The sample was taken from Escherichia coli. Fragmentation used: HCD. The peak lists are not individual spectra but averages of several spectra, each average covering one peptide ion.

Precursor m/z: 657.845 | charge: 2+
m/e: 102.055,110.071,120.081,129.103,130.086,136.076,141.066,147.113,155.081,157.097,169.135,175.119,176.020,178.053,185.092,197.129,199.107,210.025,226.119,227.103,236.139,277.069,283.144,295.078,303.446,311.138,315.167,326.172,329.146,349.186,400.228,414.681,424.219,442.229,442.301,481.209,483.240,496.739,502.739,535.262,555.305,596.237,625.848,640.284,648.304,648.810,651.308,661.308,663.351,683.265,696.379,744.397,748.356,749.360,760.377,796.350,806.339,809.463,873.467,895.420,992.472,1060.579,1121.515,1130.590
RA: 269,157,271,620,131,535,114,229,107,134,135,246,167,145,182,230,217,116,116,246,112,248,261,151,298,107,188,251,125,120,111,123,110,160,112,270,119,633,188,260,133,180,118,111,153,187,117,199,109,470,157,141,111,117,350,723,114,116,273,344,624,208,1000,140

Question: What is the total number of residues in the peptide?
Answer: A total of 12 residues.

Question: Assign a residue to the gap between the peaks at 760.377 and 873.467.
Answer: It works out to 113.090, which fits leucine or isoleucine (L/I) (residue mass 113.084).

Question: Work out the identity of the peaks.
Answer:
ion	m/z
y6	760.38
y7	873.47
y1	175.12
y5	661.31
b2	185.09
b5	442.23
y6-CH4SO	696.38
y10	1130.59
a2	157.10
b4	329.15
precursor-CH4SO++	625.85
y7-CH4SO	809.46
y3	400.23
b5-H2O	424.22
b4-H2O	311.14

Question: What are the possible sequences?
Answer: PSGSLIVNM[Oxidation]PQR (0.99)

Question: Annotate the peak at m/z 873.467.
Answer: At m/z 873.467 the ion is y7, which denotes the last 7 residues (IVNMPQR), charge 1+.

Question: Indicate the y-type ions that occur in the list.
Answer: y1, y3, y5, y6, y7 and y10.

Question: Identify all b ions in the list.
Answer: b2, b4 and b5.